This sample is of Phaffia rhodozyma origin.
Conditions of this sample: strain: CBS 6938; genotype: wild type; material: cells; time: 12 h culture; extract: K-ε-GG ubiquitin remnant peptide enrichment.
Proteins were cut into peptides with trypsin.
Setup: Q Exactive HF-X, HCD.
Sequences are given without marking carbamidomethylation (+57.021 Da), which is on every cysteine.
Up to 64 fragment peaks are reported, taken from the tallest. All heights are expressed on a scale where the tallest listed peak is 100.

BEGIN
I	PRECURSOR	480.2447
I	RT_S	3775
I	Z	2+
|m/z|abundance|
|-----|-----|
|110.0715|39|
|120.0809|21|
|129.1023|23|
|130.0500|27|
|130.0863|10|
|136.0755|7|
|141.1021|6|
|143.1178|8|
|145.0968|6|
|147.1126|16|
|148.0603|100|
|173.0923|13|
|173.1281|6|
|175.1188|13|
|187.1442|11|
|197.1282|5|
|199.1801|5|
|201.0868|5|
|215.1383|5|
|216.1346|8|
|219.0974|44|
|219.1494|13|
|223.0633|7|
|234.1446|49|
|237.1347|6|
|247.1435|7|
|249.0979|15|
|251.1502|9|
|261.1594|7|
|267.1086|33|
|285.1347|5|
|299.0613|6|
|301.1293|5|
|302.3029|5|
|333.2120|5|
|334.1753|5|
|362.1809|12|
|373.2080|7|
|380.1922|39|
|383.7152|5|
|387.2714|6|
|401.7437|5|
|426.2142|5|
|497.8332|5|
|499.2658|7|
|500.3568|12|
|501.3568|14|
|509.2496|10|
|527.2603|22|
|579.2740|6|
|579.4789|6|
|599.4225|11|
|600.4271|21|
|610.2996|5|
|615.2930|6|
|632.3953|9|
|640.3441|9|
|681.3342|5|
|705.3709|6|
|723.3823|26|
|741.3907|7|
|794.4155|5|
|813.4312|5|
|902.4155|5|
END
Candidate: EHLFLTAE
Certainty: confident, 99%
Lower-ranked matches: none close
Precursor error: -1.2 ppm | Matched intensity: 57% | Stretches of unproven order: E1-H2
Labelled peaks: y1 = 148.0603, y2 = 219.0974, imm H = 110.0715, b3 = 380.1922, b2 = 267.1086, y1-18 = 130.0500, b6-18 = 723.3823, b4 = 527.2603, imm F = 120.0809, b2-18 = 249.0979, TA internal = 173.0923, b3-18 = 362.1809, LT-28 internal = 187.1442, b4-18 = 509.2496, b5 = 640.3441, HL internal = 251.1502, a4 = 499.2658, LF internal = 261.1594, b6 = 741.3907, TA-28 internal = 145.0968, y2-18 = 201.0868, LT internal = 215.1383, LT-18 internal = 197.1282, b7-18 = 794.4155